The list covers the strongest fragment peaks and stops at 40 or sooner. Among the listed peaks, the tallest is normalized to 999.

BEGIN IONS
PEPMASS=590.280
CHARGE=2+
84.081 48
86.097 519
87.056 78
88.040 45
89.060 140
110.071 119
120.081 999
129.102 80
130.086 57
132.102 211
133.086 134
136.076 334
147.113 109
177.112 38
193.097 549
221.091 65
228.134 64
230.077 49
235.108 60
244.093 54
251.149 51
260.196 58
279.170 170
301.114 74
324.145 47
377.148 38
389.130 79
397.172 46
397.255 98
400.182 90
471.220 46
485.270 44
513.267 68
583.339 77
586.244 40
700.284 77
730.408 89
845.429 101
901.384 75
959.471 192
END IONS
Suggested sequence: INEGVSDADFL - 90%
Elemental formula: C51H78N12O20
Share of listed intensity explained: 49%
Backbone bonds with an ion: 4 of 10
Source protein: Predicted Zn-dependent peptidase (SAMN05444388_101391, A0A1M5GG65)
Position in protein: 672-682
Protein's organism: Flavobacterium johnsoniae
Assigned peaks: 132.102 is y1 | 279.170 is y2 | 228.134 is b2 | 513.267 is b5 | 901.384 is b9 | 397.172 is b4-NH3 | 485.270 is a5 | 244.093 is internal-NE | 301.114 is internal-NEG | 389.130 is internal-SDAD | 400.182 is internal-NEGV | 86.097 is immonium L/I | 87.056 is immonium N | 88.040 is immonium D | 120.081 is immonium F

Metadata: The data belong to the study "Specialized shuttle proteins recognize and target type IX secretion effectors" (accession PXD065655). The material is from Flavobacterium johnsoniae. Sample conditions: strain: CJ1827 (streptomycin-resistant derivative of ATCC 17061); material: cell lysate; medium: Casitone Yeast Extract (CYE); extract: anti-GFP co-immunoprecipitation after DSSO cross-linking. Cleaved with trypsin. Note that the instrument was Q Exactive Plus. Where isotope peaks gave a fragment's charge, it was converted to its singly charged m/z.